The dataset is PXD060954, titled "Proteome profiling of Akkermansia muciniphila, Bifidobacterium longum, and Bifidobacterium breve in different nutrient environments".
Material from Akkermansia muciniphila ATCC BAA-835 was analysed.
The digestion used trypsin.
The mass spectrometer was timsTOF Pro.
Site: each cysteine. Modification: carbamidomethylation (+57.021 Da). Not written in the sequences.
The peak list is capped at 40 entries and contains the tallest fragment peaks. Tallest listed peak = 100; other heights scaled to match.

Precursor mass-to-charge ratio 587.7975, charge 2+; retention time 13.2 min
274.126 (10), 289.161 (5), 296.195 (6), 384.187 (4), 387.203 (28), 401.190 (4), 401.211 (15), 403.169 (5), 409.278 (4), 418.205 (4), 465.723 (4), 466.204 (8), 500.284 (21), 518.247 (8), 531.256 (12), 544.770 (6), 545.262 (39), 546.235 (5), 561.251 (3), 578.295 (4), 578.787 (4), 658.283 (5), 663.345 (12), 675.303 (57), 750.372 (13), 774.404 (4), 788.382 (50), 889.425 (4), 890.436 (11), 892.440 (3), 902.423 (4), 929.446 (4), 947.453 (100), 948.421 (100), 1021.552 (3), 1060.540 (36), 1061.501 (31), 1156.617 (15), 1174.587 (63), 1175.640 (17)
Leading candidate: ILCLEQENR (confidence 99%)
Modifications: only the fixed ones
Chemical formula: C48H83N15O17S
Theoretical neutral mass: 1173.5812 Da
Share of listed intensity explained: 53%
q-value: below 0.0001
Protein match: Glycosyl transferase family 2 (Amuc_0943, B2UQP0)
Protein's organism: Akkermansia muciniphila
Neutral mass: 1173.580 Da
Annotated peaks: y2 (289.161), y3 (418.205), y5 (675.303), y6 (788.382), y7 (948.421), y8 (1061.501), y8++ (531.256), b3 (387.203), b4 (500.284), y5-NH3 (658.283), y7-NH3++ (466.204), p-H2O++ (578.787), p (1174.587)